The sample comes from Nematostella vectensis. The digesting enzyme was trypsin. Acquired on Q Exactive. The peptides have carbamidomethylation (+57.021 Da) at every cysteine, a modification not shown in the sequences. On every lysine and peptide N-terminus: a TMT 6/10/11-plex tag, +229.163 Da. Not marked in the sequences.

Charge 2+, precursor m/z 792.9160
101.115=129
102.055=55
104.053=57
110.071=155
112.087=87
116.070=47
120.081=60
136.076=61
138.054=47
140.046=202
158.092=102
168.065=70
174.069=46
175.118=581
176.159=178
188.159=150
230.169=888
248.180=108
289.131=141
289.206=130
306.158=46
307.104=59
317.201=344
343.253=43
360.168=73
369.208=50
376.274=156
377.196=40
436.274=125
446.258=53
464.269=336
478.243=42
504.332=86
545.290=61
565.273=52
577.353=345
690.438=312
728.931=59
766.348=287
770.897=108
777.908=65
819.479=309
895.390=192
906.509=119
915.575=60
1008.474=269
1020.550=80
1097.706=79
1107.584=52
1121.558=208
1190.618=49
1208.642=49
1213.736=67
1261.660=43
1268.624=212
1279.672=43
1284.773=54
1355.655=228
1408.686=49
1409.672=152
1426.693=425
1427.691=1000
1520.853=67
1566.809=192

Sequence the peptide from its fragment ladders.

The 2+ precursor ion, m/z 792.9160, has neutral mass 1583.817 Da.

y series, read from the C-terminus, beginning at water plus a proton (19.018):
y1 175.118: +156.100 = R
y2 306.158: +131.040 = M
y3 377.196: +71.038 = A
y4 478.243: +101.047 = T
y5 565.273: +87.030 = S
y7 766.348: +201.075 = maybe N + S; order not shown
y8 895.390: +129.042 = E
y9 1008.474: +113.084 = L/I
y10 1121.558: +113.084 = L/I
y11 1268.624: +147.066 = F
Mass difference, last y ion to MH+: 316.20 = S with the terminal +229.16

b ions: N-terminus first, starting mass one proton (1.007):
b1 317.201: +316.194 = S with the terminal +229.16
b2 464.269: +147.068 = F
b3 577.353: +113.084 = L/I
b4 690.438: +113.085 = L/I
b5 819.479: +129.041 = E
b6 906.509: +87.030 = S
b7 1020.550: +114.041 = N
b8 1107.584: +87.034 = S
b9 1208.642: +101.058 = T
b10 1279.672: +71.030 = A
Between the last b ion and the whole peptide (MH+ - H2O): 287.14 = maybe M + R, or T + W; order not shown

matched_peptide = SFLLESNSTAMR; calculated_mass = 1583.818 Da. The mass differences alone cannot distinguish L from I.

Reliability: 0.99
Matched peaks:
175.12  y1 +R
306.16  y2 +M
377.20  y3 +A
478.24  y4 +T
565.27  y5 +S
766.35  y7 +SN
895.39  y8 +E
1008.47  y9 +L
1121.56  y10 +L
1268.62  y11 +F
317.20  b1 +S
464.27  b2 +F
577.35  b3 +L
690.44  b4 +L
819.48  b5 +E
906.51  b6 +S
1020.55  b7 +N
1107.58  b8 +S
1208.64  b9 +T
1279.67  b10 +A
158.09  y1-NH3
289.13  y2-NH3
360.17  y3-NH3
446.26  b2-H2O
1190.62  b9-H2O
1261.66  b10-H2O
289.21  a1
436.27  a2
102.06  imm(E)
104.05  imm(M)
112.09  imm(R-NH3)
120.08  imm(F)
230.17  cleaved tag